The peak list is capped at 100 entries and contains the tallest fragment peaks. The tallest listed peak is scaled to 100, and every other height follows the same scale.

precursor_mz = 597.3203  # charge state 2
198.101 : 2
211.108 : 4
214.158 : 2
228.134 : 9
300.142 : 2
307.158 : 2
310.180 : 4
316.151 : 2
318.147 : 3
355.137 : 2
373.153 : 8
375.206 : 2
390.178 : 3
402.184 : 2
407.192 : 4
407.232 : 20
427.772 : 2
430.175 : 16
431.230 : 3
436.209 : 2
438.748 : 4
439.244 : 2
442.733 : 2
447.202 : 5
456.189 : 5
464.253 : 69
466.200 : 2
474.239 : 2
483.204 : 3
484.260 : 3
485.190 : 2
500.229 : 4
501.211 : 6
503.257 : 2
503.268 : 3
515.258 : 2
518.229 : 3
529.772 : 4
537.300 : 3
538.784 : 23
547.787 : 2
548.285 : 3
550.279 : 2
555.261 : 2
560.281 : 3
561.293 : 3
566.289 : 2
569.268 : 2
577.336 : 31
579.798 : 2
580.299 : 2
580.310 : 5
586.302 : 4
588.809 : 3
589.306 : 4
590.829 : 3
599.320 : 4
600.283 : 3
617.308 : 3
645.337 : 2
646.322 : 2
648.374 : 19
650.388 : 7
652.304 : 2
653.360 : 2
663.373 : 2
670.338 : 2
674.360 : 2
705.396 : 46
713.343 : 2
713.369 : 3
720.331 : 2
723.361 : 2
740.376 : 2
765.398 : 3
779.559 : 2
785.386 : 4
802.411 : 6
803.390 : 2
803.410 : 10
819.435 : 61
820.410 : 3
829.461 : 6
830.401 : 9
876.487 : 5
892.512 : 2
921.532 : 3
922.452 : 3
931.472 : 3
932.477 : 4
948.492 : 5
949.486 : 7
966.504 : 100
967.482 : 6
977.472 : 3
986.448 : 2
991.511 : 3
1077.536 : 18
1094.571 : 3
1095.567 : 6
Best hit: VQFNGAIGPYK
Confidence: 0.99
Precursor error: +1.7 ppm | Explained intensity: 62% | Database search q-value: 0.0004 | Neutral mass: 1192.626 Da | Order taken from the database: Y10-K11
Labelled peaks: 310.180 (y2), 407.232 (y3), 464.253 (y4), 577.336 (y5), 648.374 (y6), 705.396 (y7), 819.435 (y8), 966.504 (y9), 1094.571 (y10), 547.787 (y10++), 228.134 (b2), 375.206 (b3), 617.308 (b6), 802.411 (y8-NH3), 949.486 (y9-NH3), 1077.536 (y10-NH3), 211.108 (b2-NH3), 600.283 (b6-NH3), 713.369 (b7-NH3), 588.809 (prec-NH3++), 318.147 (internal GPY), 390.178 (internal QFN), 431.230 (internal IGPY), 447.202 (internal QFNG), 589.306 (prec-NH3++ isotope)

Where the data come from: The specimen is from Adineta vaga. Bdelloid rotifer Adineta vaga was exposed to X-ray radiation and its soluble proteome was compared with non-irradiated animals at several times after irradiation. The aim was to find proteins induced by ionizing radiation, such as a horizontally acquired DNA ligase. Experimental condition: material: whole animal soluble protein extract. Protein cleavage by trypsin. Recorded on timsTOF Pro.